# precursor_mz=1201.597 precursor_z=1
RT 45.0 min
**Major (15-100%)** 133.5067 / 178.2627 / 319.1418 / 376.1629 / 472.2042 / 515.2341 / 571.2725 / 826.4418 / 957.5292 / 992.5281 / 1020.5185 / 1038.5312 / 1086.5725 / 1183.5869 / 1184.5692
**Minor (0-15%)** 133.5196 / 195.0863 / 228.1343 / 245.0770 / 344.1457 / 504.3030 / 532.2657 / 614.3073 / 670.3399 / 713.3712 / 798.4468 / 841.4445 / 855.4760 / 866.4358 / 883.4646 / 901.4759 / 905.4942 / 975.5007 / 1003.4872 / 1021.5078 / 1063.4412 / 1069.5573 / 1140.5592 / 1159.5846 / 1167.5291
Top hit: DEVQVVRGHY
Estimated confidence: confident
Mods: none
Monoisotopic mass: 1200.5887 Da
Share of listed intensity explained: 72%
Bonds covered: 9 of 9
Fragment annotation:
| m/z | ion |
|---|---|
| 1086.5725 | y9 |
| 1184.5692 | p-NH3 |
| 1020.5185 | b9 |
| 957.5292 | y8 |
| 826.4418 | b7 |
| 992.5281 | a9 |
| 472.2042 | b4 |
| 571.2725 | b5 |
| 319.1418 | y2 |
| 1183.5869 | p-H2O |
| 376.1629 | y3 |
| 614.3073 | y5-NH3 |
| 883.4646 | b8 |
| 245.0770 | b2 |
| 344.1457 | b3 |
| 798.4468 | a7 |
| 195.0863 | GH internal |
| 532.2657 | y4 |
| 228.1343 | VQ internal |
| 670.3399 | b6 |
| 713.3712 | y6-NH3 |
| 1003.4872 | b9-NH3 |
| 866.4358 | b8-NH3 |

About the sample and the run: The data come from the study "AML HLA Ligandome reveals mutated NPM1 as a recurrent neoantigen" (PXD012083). Taxonomy: Homo sapiens. Recorded for this sample: clinical group: acute myeloid leukemia; extract: HLA-bound peptides (immunoprecipitation). Undigested sample; no protease applied. Frag. method: HCD.